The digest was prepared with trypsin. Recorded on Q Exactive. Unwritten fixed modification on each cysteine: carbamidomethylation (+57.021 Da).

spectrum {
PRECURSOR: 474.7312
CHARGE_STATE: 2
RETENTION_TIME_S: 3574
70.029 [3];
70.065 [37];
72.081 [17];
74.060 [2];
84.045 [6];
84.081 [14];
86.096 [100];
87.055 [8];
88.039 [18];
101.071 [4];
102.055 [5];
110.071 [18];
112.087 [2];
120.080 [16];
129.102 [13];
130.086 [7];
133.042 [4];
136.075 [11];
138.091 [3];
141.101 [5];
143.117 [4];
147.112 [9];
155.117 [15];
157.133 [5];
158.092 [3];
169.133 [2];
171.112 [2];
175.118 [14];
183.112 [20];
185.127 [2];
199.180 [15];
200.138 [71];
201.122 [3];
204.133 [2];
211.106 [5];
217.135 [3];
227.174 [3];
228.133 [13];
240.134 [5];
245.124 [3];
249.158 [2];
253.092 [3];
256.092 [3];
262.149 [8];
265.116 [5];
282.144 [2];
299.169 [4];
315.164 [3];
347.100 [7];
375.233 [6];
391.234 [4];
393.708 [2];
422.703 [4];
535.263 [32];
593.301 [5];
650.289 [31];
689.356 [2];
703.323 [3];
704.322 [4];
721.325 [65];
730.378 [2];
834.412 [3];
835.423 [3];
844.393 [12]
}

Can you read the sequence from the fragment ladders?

A precursor at m/z 474.7312 with charge 2+ means a neutral mass of 947.448 Da.

y series, C-terminal end first, starting from the mass of water plus a proton (19.018):
y1 175.118: +156.100 = R
y2 262.149: +87.031 = S
y3 375.233: +113.084 = L/I
y4 535.263: +160.030 = C(+57.02)
y5 650.289: +115.026 = D
y6 721.325: +71.036 = A
y7 834.412: +113.087 = L/I
Mass difference, last y ion to MH+: 114.04 = N

For the b series, read from the N-terminus and start from a proton (1.007):
b2 228.133: +227.126 = a gap that fits A + R, or L/I + N, or Q + V (order open)
b3 299.169: +71.036 = A

Sequence matched: NLADCLSR (theoretical mass 947.449 Da). Caveat: nothing in these steps tells L from I.

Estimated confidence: 99%
Assignments: {"175.118": "y1+", "262.149": "y2+", "375.233": "y3+", "535.263": "y4+", "650.289": "y5+", "721.325": "y6+", "834.412": "y7+", "228.133": "b2+", "299.169": "b3+", "158.092": "y1-NH3+", "245.124": "y2-NH3+", "211.106": "b2-NH3+", "282.144": "b3-NH3+", "87.055": "a1+", "200.138": "a2+", "157.133": "int(LA-CO)", "183.112": "int(LS-H2O)", "185.127": "int(LA)", "201.122": "int(LS)", "347.100": "int(ADC)", "86.096": "immonium L/I", "88.039": "immonium D", "112.087": "immonium R-NH3", "133.042": "immonium C(cam)"}